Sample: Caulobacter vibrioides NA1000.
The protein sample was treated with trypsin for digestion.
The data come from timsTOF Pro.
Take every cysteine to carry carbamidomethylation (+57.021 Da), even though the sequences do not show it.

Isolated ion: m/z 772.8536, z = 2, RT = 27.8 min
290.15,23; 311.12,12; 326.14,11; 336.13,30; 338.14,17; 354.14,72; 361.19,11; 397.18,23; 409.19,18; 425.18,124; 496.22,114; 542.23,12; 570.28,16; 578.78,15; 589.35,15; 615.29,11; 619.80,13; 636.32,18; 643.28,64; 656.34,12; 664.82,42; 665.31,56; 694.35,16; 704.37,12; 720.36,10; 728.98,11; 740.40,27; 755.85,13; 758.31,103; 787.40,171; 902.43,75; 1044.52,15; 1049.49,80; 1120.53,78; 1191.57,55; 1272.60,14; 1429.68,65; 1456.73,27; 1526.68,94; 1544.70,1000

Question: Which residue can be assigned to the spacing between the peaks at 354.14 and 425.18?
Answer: The spacing comes out at 71.04. That corresponds to alanine (A), residue mass 71.04.

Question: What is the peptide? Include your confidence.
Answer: DTHAAFDPVTEADR
ID confidence: almost certain

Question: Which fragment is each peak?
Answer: 290.15 -> y2, 326.14 -> a3, 336.13 -> b3-H2O, 354.14 -> b3, 361.19 -> y3, 397.18 -> a4, 425.18 -> b4, 496.22 -> b5, 615.29 -> a6, 643.28 -> b6, 664.82 -> y12++, 758.31 -> b7, 787.40 -> y7, 902.43 -> y8, 1049.49 -> y9, 1120.53 -> y10, 1191.57 -> y11, 1429.68 -> y13, 1544.70 -> precursor

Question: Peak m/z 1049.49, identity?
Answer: The peak at m/z 1049.49 comes from y9, that is, the last 9 residues (FDPVTEADR), charge 1+.